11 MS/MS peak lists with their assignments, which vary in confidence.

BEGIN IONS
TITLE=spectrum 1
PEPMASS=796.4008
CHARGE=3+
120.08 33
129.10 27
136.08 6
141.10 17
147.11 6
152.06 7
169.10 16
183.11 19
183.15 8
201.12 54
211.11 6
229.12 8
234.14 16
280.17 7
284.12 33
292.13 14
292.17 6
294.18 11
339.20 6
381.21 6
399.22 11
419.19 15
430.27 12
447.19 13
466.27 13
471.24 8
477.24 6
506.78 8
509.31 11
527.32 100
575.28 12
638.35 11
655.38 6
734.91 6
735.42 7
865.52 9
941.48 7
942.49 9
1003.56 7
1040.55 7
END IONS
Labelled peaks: none
Shortlist: unassigned

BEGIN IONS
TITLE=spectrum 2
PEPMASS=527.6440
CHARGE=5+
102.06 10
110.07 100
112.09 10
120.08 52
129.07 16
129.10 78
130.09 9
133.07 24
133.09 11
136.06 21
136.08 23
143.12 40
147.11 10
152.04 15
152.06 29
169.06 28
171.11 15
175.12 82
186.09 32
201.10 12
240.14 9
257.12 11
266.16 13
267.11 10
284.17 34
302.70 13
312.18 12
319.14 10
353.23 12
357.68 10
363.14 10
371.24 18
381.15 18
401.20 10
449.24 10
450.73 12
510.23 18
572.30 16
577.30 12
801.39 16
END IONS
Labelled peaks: none
Shortlist: unknown

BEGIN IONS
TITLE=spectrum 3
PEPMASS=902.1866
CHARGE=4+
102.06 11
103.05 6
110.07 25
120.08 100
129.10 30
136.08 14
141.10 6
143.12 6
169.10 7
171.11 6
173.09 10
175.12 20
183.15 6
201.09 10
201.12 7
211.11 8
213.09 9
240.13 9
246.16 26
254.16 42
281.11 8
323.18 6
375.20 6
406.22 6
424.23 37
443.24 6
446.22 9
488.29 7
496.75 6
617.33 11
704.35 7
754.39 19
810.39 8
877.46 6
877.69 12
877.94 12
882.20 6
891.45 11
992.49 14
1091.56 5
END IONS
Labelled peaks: none
Shortlist: none found

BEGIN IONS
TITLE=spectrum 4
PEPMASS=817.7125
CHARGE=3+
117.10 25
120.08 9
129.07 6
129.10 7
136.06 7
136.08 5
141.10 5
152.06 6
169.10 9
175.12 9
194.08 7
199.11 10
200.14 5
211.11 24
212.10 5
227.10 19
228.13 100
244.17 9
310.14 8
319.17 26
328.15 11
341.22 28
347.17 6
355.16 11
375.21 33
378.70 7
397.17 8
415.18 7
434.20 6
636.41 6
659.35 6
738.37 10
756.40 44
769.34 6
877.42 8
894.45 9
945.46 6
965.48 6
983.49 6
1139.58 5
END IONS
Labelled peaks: none
Shortlist: no confident match

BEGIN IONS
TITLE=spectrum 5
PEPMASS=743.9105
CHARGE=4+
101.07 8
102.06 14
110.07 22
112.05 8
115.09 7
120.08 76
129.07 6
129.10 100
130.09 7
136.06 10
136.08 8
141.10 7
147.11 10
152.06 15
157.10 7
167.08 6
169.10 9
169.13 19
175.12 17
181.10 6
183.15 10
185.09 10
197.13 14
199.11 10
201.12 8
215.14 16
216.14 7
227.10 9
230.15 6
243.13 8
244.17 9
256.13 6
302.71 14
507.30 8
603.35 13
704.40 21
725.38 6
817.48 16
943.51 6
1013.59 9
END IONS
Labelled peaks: none
Shortlist: unidentified

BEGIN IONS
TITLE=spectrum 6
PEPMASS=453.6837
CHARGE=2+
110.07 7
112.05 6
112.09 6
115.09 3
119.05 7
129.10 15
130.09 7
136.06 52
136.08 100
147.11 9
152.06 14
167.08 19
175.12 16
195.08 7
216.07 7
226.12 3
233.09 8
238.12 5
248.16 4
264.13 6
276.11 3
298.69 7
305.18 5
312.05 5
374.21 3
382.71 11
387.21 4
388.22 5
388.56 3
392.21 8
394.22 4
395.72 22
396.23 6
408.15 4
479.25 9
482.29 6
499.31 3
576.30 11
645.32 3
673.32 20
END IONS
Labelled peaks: 129.10 -> y1-H2O; 130.09 -> y1-NH3; 136.08 -> imm Y; 147.11 -> y1; 233.09 -> b2-H3PO4; 248.16 -> y2; 305.18 -> y3; 374.21 -> y4-H2O; 392.21 -> y4; 479.25 -> y5; 576.30 -> y6; 645.32 -> y7-H3PO4
Shortlist:
#1 YS[Phospho]PSSGTK	99%
Formula: C35H56N9O17P
Precursor error: -0.4 ppm
Bonds covered: 6 of 7

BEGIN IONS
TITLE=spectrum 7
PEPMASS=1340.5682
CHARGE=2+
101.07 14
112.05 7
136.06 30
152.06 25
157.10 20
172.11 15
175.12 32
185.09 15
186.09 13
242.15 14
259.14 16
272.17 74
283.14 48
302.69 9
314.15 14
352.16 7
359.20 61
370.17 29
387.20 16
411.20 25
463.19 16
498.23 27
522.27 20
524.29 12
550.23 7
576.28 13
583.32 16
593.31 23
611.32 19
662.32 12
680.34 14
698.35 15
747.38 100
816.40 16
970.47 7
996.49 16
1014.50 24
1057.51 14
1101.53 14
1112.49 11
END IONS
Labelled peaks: 101.07 -> imm Q; 157.10 -> a2; 175.12 -> y1; 185.09 -> b2; 186.09 -> internal-GQ; 242.15 -> internal-QL; 272.17 -> y2; 283.14 -> internal-PGQ; 314.15 -> internal-GQQ; 352.16 -> b4-H2O; 359.20 -> y3; 370.17 -> b4; 411.20 -> internal-PGQQ; 498.23 -> b5; 522.27 -> y4; 524.29 -> internal-PGQQL; 583.32 -> a6; 593.31 -> b6-H2O; 611.32 -> b6; 680.34 -> b7-H2O; 698.35 -> b7; 747.38 -> y6; 816.40 -> y7-H3PO4; 1014.50 -> y9-H3PO4; 1101.53 -> y10-H3PO4
Shortlist:
#1 SPGQQLSPTS[Phospho]PTGYSPTS[Phospho]PQYSPR	50%
#2 SPGQQLS[Phospho]PTSPTGYSPTS[Phospho]PQYSPR	15%
#3 SPGQQLSPTSPTGYS[Phospho]PTS[Phospho]PQYSPR	10%
#4 SPGQQLSPT[Phospho]SPTGYSPTS[Phospho]PQYSPR	10%
The peaks do not settle the modification site.

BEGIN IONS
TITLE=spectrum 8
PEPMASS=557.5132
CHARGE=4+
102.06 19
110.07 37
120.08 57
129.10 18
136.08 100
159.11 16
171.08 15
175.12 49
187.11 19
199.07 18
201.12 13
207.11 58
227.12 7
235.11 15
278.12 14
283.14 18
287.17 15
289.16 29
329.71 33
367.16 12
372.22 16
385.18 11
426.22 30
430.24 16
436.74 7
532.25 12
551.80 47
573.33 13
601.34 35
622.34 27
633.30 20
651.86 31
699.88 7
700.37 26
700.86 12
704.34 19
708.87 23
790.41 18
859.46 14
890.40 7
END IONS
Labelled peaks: none
Shortlist: not identified

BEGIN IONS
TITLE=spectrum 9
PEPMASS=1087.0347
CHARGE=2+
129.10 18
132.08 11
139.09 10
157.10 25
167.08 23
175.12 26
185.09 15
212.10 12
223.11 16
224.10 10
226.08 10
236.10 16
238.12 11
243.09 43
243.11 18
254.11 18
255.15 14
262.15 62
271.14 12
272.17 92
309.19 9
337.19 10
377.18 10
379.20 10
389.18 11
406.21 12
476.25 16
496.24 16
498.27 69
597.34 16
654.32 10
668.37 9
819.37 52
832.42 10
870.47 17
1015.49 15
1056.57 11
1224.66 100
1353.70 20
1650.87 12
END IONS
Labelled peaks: none
Shortlist: not identified

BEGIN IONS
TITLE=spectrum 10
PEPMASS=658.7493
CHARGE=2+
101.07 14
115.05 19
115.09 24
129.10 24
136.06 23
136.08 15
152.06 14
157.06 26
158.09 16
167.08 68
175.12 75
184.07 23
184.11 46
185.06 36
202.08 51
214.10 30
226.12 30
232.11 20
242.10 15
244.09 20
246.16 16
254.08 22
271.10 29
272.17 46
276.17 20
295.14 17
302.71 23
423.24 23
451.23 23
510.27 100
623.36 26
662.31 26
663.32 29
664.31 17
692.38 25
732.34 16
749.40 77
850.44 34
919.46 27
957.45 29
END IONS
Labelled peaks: 158.09 -> y1-NH3; 175.12 -> y1; 184.07 -> b2-H2O; 185.06 -> b2-NH3; 202.08 -> b2; 271.10 -> b3-H3PO4; 276.17 -> y2; 423.24 -> y3; 510.27 -> y4; 623.36 -> y5; 692.38 -> y6-H3PO4; 749.40 -> y7-H3PO4; 850.44 -> y8-H3PO4
Shortlist:
#1 SNS[Phospho]TGS[Phospho]ISFTR	90%
Formula: C47H79N15O25P2
Precursor error: -0.5 ppm
Bonds covered: 6 of 10

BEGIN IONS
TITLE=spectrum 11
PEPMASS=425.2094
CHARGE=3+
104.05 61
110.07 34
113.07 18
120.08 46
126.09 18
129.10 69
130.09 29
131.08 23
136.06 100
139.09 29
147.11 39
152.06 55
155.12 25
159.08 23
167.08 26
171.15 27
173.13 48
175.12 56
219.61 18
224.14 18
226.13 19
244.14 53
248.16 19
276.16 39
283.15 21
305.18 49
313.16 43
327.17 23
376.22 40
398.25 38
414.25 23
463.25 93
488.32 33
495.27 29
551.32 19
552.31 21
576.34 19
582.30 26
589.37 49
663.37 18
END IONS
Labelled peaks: 129.10 -> y1-H2O; 130.09 -> y1-NH3; 147.11 -> y1; 226.13 -> b2-H2O; 244.14 -> b2; 248.16 -> y2; 305.18 -> y3; 313.16 -> b3-H3PO4; 376.22 -> y4; 463.25 -> y5; 576.34 -> y6; 663.37 -> y7
Shortlist:
#1 RSS[Phospho]LSSLSAGTK	45%
#2 RSSLS[Phospho]SLSAGTK	35%
#3 RS[Phospho]SLSSLSAGTK	10%
#4 RSSLSS[Phospho]LSAGTK	5%
The peaks do not settle the modification site.

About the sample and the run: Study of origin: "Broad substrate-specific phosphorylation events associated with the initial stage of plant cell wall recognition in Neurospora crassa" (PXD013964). The sample was prepared from Neurospora crassa. Recorded on Q Exactive.